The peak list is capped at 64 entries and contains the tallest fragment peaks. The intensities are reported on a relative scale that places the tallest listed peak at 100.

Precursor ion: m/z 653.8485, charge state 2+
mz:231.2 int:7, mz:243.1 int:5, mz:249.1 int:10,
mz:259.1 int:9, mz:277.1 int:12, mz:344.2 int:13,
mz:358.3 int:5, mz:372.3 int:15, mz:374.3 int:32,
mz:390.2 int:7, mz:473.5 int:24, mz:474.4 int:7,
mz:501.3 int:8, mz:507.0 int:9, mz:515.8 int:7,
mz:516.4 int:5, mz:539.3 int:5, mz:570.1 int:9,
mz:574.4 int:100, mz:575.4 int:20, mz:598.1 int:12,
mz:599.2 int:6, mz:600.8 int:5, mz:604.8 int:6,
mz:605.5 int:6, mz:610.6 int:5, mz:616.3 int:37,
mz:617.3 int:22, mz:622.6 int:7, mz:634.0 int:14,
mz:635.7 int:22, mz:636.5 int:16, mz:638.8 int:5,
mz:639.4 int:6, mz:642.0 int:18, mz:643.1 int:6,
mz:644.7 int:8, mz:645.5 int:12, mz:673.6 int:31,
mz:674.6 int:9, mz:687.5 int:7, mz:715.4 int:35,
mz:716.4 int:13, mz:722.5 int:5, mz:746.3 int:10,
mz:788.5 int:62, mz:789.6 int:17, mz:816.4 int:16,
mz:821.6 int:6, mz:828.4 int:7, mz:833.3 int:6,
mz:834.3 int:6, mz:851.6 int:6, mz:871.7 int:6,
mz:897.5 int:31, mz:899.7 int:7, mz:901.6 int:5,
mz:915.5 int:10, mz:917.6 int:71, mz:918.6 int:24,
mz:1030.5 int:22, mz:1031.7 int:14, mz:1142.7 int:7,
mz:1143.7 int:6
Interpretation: EFIEDVTVNIK
Reliability: very high
Alternatives: none
Modifications: none
Cleavages seen: 7 of 10
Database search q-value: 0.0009
Protein match: Uncharacterized protein (ACA1_036220, L8HDU4)
Measured neutral mass: 1305.682 Da
Assignments: 249.1 (a2), 259.1 (b2-H2O), 277.1 (b2), 372.3 (b3-H2O), 374.3 (y3), 390.2 (b3), 473.5 (y4), 474.4 (y4+i), 501.3 (b4-H2O), 507.0 (y9-H2O²⁺), 515.8 (y9²⁺), 574.4 (y5), 575.4 (y5+i), 616.3 (b5-H2O), 673.6 (y6), 674.6 (y6+i), 715.4 (b6-H2O), 716.4 (b6-H2O+i), 788.5 (y7), 789.6 (y7+i), 816.4 (b7-H2O), 834.3 (b7), 915.5 (b8-H2O), 917.6 (y8), 918.6 (y8+i), 1030.5 (y9 or b9-NH3), 1142.7 (b10-H2O)

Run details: The sample was taken from Acanthamoeba castellanii. EVs isolated from cell-free PYG culture medium by centrifugation and exosome isolation reagent; 10 µg protein reduced, alkylated, trypsin digested in solution, desalted; nanoLC-LTQ-Orbitrap, CID, label-free. Sample details: strain: ATCC 30010; material: extracellular vesicles from culture supernatant; medium: PYG medium (proteose peptone yeast extract glucose); extract: exosome-like vesicle protein, trypsin digest, desalted. The enzyme used for digestion was trypsin. Recorded with CID fragmentation (instrument: LTQ Orbitrap). Fragment masses are of low resolution, good to about 0.5 m/z.